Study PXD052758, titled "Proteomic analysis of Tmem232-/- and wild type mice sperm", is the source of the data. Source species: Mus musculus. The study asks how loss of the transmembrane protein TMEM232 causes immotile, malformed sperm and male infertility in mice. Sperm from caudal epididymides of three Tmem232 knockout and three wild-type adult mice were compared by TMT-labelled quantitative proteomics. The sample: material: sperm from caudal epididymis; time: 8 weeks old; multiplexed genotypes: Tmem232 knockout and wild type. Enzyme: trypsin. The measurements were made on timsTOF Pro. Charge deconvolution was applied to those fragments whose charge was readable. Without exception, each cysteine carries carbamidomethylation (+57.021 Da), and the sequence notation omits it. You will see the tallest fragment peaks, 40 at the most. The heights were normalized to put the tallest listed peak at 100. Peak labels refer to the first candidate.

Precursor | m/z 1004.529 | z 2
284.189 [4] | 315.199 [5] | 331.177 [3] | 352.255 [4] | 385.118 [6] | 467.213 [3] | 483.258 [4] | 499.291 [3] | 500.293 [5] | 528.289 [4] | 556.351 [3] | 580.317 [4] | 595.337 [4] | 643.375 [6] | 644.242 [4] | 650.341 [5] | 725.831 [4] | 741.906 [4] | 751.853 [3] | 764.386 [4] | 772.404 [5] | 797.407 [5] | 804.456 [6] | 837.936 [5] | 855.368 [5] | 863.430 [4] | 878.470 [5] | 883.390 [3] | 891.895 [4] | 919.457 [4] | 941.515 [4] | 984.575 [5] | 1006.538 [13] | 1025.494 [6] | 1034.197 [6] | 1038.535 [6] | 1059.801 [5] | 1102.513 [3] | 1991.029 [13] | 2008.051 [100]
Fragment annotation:
| m/z | ion |
|---|---|
| 2008.051 | precursor+ |
| 643.375 | y7+ |
| 797.407 | y15-NH3++ |
| 315.199 | y3+ |
| 984.575 | y10+ |
| 556.351 | y6+ |
Best hit: GLINELCSHVIESAGIAPK
Probability correct: 60%